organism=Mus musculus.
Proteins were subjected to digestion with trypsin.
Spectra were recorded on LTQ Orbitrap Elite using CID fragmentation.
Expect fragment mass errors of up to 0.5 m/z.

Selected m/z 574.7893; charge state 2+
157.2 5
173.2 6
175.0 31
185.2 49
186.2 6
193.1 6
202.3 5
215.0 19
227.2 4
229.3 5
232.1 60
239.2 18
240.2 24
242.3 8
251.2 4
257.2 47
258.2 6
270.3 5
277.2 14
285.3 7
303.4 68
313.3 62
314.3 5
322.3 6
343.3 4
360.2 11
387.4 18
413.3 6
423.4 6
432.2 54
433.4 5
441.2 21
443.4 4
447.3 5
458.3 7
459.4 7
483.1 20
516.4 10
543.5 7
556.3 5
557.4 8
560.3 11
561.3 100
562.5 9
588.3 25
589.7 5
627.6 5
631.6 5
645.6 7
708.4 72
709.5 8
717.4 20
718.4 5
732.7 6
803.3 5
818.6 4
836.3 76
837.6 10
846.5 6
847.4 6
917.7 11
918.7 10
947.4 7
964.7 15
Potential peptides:
* AIQQFEEAGR [secure, 99%]
Elemental formula: C49H77N15O17 | Theoretical neutral mass: 1147.5622 Da | Precursor mass error: +1.6 ppm | Matched intensity: 67% | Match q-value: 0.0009 | Source protein: Hyaluronidase PH-20 (Spam1, P48794) | Protein positions: 187-196 | Taxon: Mus musculus | Observed mass: 1147.564 Da
Ion assignments: 175.0 y1+; 185.2 b2+; 232.1 y2+; 303.4 y3+; 313.3 b3+; 413.3 a4+; 432.2 y4+; 433.4 y4+ iso1; 441.2 b4+; 483.1 y8++; 560.3 a5+; 561.3 y5+; 562.5 y5+ iso1; 588.3 b5+; 708.4 y6+; 709.5 y6+ iso1; 717.4 b6+; 718.4 b6+ iso1; 836.3 y7+; 846.5 b7+; 917.7 b8+; 947.4 y8-NH3+; 964.7 y8+